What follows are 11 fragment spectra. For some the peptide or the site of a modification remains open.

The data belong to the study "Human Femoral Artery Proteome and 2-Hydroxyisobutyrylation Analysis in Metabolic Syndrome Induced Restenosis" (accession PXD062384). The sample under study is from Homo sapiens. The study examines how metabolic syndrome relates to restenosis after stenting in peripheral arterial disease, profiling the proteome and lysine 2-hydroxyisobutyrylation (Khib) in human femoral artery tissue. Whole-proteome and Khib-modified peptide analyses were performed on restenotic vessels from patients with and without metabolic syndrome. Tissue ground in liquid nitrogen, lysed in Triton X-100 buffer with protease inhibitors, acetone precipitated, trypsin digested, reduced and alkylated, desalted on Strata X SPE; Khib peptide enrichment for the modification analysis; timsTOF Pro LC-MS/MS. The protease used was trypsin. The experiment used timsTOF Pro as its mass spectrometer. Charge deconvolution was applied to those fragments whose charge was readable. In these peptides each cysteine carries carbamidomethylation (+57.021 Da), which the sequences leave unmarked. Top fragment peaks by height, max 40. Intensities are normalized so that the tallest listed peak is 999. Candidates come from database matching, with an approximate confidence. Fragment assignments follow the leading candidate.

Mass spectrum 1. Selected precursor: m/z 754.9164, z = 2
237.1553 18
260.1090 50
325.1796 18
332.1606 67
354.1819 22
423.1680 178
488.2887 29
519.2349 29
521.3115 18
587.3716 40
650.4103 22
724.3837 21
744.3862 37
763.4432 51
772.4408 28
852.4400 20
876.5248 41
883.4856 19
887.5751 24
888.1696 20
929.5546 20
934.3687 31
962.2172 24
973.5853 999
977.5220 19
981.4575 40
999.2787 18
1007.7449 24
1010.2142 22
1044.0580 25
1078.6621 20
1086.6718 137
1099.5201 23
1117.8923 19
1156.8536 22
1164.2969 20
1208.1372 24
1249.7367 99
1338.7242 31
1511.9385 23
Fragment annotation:
260.1090 b2
423.1680 b3
763.4432 y6
876.5248 y7
973.5853 y8
1086.6718 y9
1249.7367 y10
Peptide call: VCYLPLNTFLLR
Chance of being right: 0.90
Not ruled out: none close
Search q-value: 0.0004 | Protein: FERM, ARHGEF and pleckstrin domain-containing protein 1 (FARP1, Q9Y4F1)

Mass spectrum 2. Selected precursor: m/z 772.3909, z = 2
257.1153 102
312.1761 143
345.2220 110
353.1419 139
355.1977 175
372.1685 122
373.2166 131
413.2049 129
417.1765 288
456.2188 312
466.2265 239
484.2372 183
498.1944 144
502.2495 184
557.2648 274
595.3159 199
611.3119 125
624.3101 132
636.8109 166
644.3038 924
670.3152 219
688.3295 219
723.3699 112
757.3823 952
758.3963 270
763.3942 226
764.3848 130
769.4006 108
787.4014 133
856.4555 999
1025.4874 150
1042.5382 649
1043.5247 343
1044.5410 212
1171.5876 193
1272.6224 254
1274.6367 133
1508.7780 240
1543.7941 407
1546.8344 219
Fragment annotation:
355.1977 b4-H2O
417.1765 TEW internal
456.2188 y4
484.2372 b5-H2O
502.2495 b5
557.2648 y5
636.8109 y11^2
644.3038 y6
670.3152 b6-H2O
688.3295 b6
757.3823 y7
763.3942 prec-H2O^2
769.4006 b7-H2O
787.4014 b7
856.4555 y8
1025.4874 y9-NH3
1042.5382 y9
1171.5876 y10
1272.6224 y11
Peptide call: SLATEWVISTGHDK
Chance of being right: 0.99
Not ruled out: none close
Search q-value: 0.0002 | Protein: WD repeat and FYVE domain-containing protein 1 (WDFY1, Q8IWB7)

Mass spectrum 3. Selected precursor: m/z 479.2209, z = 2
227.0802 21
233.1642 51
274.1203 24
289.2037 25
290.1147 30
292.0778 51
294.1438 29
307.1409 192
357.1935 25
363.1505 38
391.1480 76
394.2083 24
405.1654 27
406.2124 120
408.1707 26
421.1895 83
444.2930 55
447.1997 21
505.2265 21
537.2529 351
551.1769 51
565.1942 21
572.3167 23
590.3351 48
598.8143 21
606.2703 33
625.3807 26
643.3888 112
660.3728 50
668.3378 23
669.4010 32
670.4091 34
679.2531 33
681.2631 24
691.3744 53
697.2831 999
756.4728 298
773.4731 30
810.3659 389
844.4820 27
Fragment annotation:
233.1642 a2
274.1203 LC internal
290.1147 y2-NH3
292.0778 CM internal
307.1409 y2
391.1480 CMV internal
405.1654 LCM internal
406.2124 y3
421.1895 b3
537.2529 y4
551.1769 CMVC internal
697.2831 y5
810.3659 y6
Peptide call: FLCMVCK
Chance of being right: 0.99
Not ruled out: none close
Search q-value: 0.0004 | Protein: Cysteine and glycine-rich protein 1 (CSRP1, P21291)

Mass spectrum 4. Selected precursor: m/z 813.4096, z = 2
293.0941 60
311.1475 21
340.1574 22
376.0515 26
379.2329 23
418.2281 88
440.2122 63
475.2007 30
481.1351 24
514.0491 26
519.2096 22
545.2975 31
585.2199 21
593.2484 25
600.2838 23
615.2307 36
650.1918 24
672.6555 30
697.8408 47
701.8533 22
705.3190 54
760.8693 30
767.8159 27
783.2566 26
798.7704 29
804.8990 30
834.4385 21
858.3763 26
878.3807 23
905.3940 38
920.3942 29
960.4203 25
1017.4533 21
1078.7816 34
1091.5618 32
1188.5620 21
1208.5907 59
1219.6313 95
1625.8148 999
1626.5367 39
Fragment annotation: -
Peptide call: unassigned

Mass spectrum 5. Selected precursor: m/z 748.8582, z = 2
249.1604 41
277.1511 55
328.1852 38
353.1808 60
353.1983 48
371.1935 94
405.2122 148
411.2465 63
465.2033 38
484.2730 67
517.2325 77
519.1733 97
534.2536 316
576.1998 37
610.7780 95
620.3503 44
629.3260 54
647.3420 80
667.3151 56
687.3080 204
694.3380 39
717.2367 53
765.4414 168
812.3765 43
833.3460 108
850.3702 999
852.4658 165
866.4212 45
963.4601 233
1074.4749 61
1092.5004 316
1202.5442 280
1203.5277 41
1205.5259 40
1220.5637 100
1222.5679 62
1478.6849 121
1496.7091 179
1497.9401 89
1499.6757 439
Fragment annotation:
249.1604 a2
277.1511 b2
353.1808 LQE-H2O internal
371.1935 LQE internal
405.2122 b3
517.2325 b4-NH3
534.2536 b4
610.7780 y10^2
629.3260 b5-H2O
647.3420 b5
667.3151 y11^2
687.3080 y6
833.3460 y7-NH3
850.3702 y7
963.4601 y8
1074.4749 y9-H2O
1092.5004 y9
1202.5442 y10-H2O
1203.5277 y10-NH3
1205.5259 b10-NH3
1220.5637 y10
1496.7091 prec
Peptide call: YLQEIYNSN(-nh3)NQK
Chance of being right: 0.10
Not ruled out: YLQEIYN(-nh3)SNNQK, probability 0.10; YLQEIYNSNN(-nh3)QK, probability 0.10
The fragments leave the site open.

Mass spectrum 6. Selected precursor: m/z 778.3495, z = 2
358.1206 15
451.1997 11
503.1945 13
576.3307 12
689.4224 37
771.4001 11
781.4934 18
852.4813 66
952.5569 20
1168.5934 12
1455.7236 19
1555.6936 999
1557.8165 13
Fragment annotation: -
Peptide call: no peptide assigned

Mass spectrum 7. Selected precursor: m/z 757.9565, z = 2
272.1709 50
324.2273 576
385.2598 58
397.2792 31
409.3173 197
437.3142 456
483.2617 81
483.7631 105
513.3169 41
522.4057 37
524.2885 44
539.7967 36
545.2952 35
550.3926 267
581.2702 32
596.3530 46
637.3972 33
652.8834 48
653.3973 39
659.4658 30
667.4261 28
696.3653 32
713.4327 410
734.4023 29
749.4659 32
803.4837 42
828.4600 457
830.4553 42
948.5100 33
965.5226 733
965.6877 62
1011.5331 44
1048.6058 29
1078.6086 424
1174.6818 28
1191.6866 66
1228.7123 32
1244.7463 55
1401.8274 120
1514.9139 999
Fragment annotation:
324.2273 b3
409.3173 a4
437.3142 b4
483.2617 y9^2
522.4057 a5
539.7967 y10^2
550.3926 b5
596.3530 y11^2
965.5226 y9
1078.6086 y10
1191.6866 y11
1401.8274 y13
1514.9139 prec
Peptide call: LLPLLPGLLESHGR
Chance of being right: 0.55
Not ruled out: none close

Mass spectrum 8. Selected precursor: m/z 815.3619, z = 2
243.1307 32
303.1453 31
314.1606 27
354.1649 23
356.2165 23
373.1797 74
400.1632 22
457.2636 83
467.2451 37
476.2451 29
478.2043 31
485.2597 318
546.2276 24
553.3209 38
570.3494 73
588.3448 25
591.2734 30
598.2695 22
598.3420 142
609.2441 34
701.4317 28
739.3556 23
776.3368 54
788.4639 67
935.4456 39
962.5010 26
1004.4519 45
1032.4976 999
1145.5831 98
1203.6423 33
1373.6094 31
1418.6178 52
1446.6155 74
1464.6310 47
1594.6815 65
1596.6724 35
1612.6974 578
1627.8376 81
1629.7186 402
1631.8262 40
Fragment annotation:
303.1453 y2
400.1632 y3-H2O
478.2043 b4-NH3
546.2276 y4
598.2695 b10-NH3^2
609.2441 b5-NH3
739.3556 b6
776.3368 y6
935.4456 b8-H2O
1004.4519 y8
1373.6094 y11
1446.6155 b12-H2O
1464.6310 b12
1629.7186 prec
Peptide call: QQTHMLDVMQDHF
Chance of being right: 0.90
Not ruled out: none close
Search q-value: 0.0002 | Protein: Clusterin (CLU, P10909)

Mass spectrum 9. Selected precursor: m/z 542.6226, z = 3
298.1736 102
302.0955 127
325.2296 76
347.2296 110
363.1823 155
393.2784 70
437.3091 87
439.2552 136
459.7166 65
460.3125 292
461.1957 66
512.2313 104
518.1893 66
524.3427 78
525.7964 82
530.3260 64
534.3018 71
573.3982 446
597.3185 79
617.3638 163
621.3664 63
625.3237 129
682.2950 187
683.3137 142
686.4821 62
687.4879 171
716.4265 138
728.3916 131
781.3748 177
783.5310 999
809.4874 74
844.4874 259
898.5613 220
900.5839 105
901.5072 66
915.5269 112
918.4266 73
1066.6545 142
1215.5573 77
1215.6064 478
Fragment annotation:
298.1736 b3
363.1823 y3
459.7166 y8^2
461.1957 y4-NH3
534.3018 PSLHV internal
682.2950 y6
781.3748 y7
918.4266 y8
1215.6064 y11
Peptide call: PLSLPSLHVFGDTDK
Chance of being right: 0.90
Not ruled out: none close
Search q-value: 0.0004 | Protein: Esterase OVCA2 (OVCA2, Q8WZ82)

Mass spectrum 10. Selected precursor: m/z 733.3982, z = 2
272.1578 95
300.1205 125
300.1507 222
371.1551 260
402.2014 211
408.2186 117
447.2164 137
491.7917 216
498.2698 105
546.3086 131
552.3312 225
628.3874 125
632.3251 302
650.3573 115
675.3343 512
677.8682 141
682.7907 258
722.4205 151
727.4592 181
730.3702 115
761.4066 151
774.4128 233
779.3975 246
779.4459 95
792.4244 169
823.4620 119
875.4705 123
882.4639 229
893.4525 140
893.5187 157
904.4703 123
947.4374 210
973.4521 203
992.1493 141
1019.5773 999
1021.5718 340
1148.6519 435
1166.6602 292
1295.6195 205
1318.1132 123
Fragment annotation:
272.1578 a3
300.1507 b3
447.2164 b4
675.3343 PVSYVE internal
730.3702 b7
823.4620 y7
893.4525 b8
1019.5773 y9
1148.6519 y10-H2O
1166.6602 y10
Peptide call: Q(deam)GIFPVSYVEVVK
Chance of being right: 0.35
Not ruled out: none close

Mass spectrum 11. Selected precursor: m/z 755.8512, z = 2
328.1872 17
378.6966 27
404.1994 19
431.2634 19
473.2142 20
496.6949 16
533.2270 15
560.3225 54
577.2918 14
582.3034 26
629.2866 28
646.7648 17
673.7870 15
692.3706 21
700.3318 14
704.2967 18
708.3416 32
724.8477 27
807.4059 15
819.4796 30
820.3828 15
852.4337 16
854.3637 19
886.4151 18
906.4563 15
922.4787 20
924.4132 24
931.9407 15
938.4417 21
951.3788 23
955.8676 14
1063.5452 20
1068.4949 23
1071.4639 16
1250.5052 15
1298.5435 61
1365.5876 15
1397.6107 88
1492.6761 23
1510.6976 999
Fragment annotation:
328.1872 b3
560.3225 y5
629.2866 b5
700.3318 b6
951.3788 b8
1068.4949 y9
1298.5435 y11
1397.6107 y12
1510.6976 prec
Peptide call: IVDDWANDGWGLK, carrying a sodium ion in place of a proton (+21.982 Da) at an undetermined site
Chance of being right: 0.90
Not ruled out: none close
Protein: Calnexin (CANX, P27824)